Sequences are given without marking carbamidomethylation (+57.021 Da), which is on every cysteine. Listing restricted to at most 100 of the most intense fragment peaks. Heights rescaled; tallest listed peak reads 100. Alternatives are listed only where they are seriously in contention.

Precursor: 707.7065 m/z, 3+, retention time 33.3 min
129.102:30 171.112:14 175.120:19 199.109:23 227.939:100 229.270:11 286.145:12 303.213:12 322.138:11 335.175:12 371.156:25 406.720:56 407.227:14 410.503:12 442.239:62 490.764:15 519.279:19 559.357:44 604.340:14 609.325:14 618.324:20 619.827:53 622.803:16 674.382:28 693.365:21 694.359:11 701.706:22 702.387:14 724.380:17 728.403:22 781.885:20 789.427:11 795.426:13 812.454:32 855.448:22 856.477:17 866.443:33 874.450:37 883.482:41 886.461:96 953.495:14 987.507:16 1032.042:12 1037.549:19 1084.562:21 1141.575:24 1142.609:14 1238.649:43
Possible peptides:
#1 RREEAVAAPGPTPDDSALLR 99%
Modified residues: none
Calculated monoisotopic mass: 2120.0974 Da
Backbone bonds with an ion: 10 of 19
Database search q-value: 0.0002
Protein match: Protein LYRIC isoform X1 (Mtdh, A0AAX6R0B1)
Protein positions: 88-107
Organism: Heterocephalus glaber
Observed mass: 2120.098 Da
Order not fixed by the main ion series: R1-E4, A5-A7, P13-D14, S16-L19
Annotation: [(171.112, "int. AV"), (175.120, "y1+"), (199.109, "int. PT"), (286.145, "b4++"), (406.720, "b7++"), (442.239, "b8++"), (490.764, "b9++"), (519.279, "b10++"), (559.357, "y5+"), (609.325, "b12-H2O++"), (618.324, "b12++"), (619.827, "y12++"), (674.382, "y6+"), (701.706, "precursor-H2O+++"), (724.380, "b14++"), (781.885, "b15++"), (795.426, "b7-NH3+"), (866.443, "b8-NH3+"), (883.482, "b8+"), (886.461, "y8+"), (987.507, "y9+"), (1037.549, "b10+"), (1084.562, "y10+"), (1141.575, "y11+"), (1238.649, "y12+")]

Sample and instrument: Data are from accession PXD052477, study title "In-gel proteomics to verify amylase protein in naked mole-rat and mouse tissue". The study covers Mus musculus and Heterocephalus glaber. Conditions of this sample: extract: in-gel tryptic digest. Protein digestion was performed with trypsin. MS instrument: Orbitrap Exploris 480 | fragmentation: HCD.